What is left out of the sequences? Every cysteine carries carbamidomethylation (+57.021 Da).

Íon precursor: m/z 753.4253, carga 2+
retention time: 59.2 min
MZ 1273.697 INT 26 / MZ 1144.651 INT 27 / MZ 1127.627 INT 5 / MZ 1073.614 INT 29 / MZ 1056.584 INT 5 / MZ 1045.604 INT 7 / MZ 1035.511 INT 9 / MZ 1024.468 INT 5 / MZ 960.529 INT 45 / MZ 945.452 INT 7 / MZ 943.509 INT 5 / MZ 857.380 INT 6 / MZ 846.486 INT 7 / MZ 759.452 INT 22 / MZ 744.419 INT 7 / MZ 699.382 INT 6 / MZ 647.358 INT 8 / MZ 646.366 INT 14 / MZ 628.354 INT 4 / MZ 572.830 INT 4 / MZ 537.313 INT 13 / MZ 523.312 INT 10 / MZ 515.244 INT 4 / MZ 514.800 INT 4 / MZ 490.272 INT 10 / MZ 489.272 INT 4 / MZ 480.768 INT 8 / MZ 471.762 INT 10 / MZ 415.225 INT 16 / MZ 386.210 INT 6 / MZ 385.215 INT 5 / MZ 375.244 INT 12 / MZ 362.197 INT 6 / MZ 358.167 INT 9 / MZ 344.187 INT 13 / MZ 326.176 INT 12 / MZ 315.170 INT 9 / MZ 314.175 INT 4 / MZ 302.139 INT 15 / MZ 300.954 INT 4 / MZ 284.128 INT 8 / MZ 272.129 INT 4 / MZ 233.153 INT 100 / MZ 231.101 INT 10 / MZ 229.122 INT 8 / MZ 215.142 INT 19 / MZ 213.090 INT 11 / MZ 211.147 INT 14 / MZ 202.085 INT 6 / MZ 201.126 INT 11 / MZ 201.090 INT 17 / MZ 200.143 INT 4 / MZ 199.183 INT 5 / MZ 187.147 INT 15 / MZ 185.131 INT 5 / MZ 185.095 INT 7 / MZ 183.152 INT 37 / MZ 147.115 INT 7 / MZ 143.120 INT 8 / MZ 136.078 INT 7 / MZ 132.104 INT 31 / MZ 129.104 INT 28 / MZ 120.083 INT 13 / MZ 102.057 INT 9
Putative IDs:
1) KFVN[+0.9840]GVISNIAETI, high, 99%
PTMs: deamidation on N4 | Formula: C68H112N16O22 | Bond coverage: 10 of 13 | Protein's organism: Brochothrix thermosphacta | Measured neutral mass: 1504.836 Da | Order not shown by the fragments: K1-V3, G5-V6
Explained peaks:
MZ 1273.697 INT 26 (b12) / MZ 1144.651 INT 27 (b11) / MZ 1127.627 INT 5 (b11-NH3) / MZ 1073.614 INT 29 (b10) / MZ 1056.584 INT 5 (b10-NH3) / MZ 1045.604 INT 7 (?) / MZ 1035.511 INT 9 (?) / MZ 1024.468 INT 5 (?) / MZ 960.529 INT 45 (b9) / MZ 945.452 INT 7 (?) / MZ 943.509 INT 5 (b9-NH3) / MZ 857.380 INT 6 (?) / MZ 846.486 INT 7 (b8) / MZ 759.452 INT 22 (b7) / MZ 744.419 INT 7 (precursor-H2O++) / MZ 699.382 INT 6 (?) / MZ 647.358 INT 8 (?) / MZ 646.366 INT 14 (b6) / MZ 628.354 INT 4 (b6-H2O) / MZ 572.830 INT 4 (b11++) / MZ 537.313 INT 13 (b10++) / MZ 523.312 INT 10 (?) / MZ 515.244 INT 4 (?) / MZ 514.800 INT 4 (?) / MZ 490.272 INT 10 (b4) / MZ 489.272 INT 4 (?) / MZ 480.768 INT 8 (b9++) / MZ 471.762 INT 10 (b9-H2O++) / MZ 415.225 INT 16 (y4-H2O) / MZ 386.210 INT 6 (internal SNIA) / MZ 385.215 INT 5 (internal N[+0.9840]GVI) / MZ 375.244 INT 12 (b3) / MZ 362.197 INT 6 (y3) / MZ 358.167 INT 9 (?) / MZ 344.187 INT 13 (y3-H2O) / MZ 326.176 INT 12 (?) / MZ 315.170 INT 9 (internal ISN) / MZ 314.175 INT 4 (internal IAE) / MZ 302.139 INT 15 (internal AET) / MZ 300.954 INT 4 (?) / MZ 284.128 INT 8 (internal AET-H2O) / MZ 272.129 INT 4 (internal VN[+0.9840]G) / MZ 233.153 INT 100 (y2) / MZ 231.101 INT 10 (internal ET) / MZ 229.122 INT 8 (?) / MZ 215.142 INT 19 (y2-H2O) / MZ 213.090 INT 11 (internal ET-H2O) / MZ 211.147 INT 14 (?) / MZ 202.085 INT 6 (internal SN) / MZ 201.126 INT 11 (internal IS) / MZ 201.090 INT 17 (internal AE) / MZ 200.143 INT 4 (?) / MZ 199.183 INT 5 (?) / MZ 187.147 INT 15 (?) / MZ 185.131 INT 5 (internal IA) / MZ 185.095 INT 7 (?) / MZ 183.152 INT 37 (?) / MZ 147.115 INT 7 (?) / MZ 143.120 INT 8 (?) / MZ 136.078 INT 7 (?) / MZ 132.104 INT 31 (y1) / MZ 129.104 INT 28 (?) / MZ 120.083 INT 13 (Imm-F) / MZ 102.057 INT 9 (Imm-E)

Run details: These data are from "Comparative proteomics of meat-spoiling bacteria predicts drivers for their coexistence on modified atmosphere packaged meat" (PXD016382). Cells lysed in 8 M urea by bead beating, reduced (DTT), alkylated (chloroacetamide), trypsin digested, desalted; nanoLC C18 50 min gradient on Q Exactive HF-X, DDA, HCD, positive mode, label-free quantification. The sample: material: bacterial cells; medium: meat simulation medium; time: exponential growth phase. Peptides were generated by digestion with trypsin. The measurements used Q Exactive HF-X as the mass spectrometer and HCD for fragmentation.